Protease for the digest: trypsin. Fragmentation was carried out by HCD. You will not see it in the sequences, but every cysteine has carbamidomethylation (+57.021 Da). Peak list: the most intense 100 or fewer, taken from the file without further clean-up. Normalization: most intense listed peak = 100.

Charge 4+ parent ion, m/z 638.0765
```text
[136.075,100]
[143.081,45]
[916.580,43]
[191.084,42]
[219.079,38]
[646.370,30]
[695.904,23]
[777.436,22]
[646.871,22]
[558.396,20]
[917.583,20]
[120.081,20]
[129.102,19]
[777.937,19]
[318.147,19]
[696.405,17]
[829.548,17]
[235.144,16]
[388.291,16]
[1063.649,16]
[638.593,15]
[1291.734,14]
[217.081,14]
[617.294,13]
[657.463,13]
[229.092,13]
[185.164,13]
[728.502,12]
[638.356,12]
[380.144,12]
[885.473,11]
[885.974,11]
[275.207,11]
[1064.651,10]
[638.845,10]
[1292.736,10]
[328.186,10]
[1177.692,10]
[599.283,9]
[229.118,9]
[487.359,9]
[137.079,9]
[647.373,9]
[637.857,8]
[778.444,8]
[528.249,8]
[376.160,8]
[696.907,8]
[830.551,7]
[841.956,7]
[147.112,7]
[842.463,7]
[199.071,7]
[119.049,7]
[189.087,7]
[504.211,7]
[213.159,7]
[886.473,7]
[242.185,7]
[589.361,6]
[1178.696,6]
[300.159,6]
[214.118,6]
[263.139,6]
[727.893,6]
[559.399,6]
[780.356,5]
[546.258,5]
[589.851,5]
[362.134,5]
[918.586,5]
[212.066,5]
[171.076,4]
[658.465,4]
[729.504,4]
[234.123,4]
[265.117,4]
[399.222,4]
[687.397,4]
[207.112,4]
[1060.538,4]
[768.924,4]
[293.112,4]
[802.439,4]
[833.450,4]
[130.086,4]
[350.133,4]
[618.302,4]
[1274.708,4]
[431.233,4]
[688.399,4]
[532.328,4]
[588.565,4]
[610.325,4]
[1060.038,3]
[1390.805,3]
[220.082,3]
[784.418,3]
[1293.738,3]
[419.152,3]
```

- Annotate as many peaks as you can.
  147.112  y1
275.207  y2
388.291  y3
487.359  y4
558.396  y5
657.463  y6
728.502  y7
829.548  y8
916.580  y9
1063.649  y10
532.328  y10++
1177.692  y11
1291.734  y12
646.370  y12++
1390.805  y13
695.904  y13++
777.436  y14++
841.956  y15++
885.473  y16++
1060.038  y19++
219.079  b2
318.147  b3
431.233  b4
546.258  b5
617.294  b6
780.356  b7
129.102  y1-H2O
130.086  y1-NH3
1274.708  y12-NH3
687.397  y13-NH3++
768.924  y14-NH3++
833.450  y15-NH3++
528.249  b5-H2O
599.283  b6-H2O
191.084  a2
171.076  int. ST-H2O
185.164  int. VL-CO
189.087  int. ST
199.071  int. SE-H2O
213.159  int. VL
214.118  int. VN
217.081  int. SE
229.092  int. NN
229.118  int. LD
235.144  int. YV-CO
242.185  int. LK
263.139  int. YV
265.117  int. EY-CO
293.112  int. EY
328.186  int. VLD
350.133  int. DAY
362.134  int. YSE-H2O
376.160  int. NNF
380.144  int. YSE
399.222  int. VLDA
120.081  imm. F
136.075  imm. Y
137.079  imm. Y 13C
220.082  b2 13C
559.399  y5 13C
618.302  b6 13C
646.871  y12++ 13C
647.373  y12++ 13C2
658.465  y6 13C
696.405  y13++ 13C
696.907  y13++ 13C2
729.504  y7 13C
777.937  y14++ 13C
778.444  y14++ 13C2
830.551  y8 13C
842.463  y15++ 13C
885.974  y16++ 13C
886.473  y16++ 13C2
917.583  y9 13C
918.586  y9 13C2
1060.538  y19++ 13C
1064.651  y10 13C
1178.696  y11 13C
1292.736  y12 13C
1293.738  y12 13C2

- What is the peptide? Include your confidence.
  - SMVLDAYSEYVNNFSTAVAVLKK (near certain, 99%)

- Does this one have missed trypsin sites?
  Cleavage was missed after K22, for a total of 1.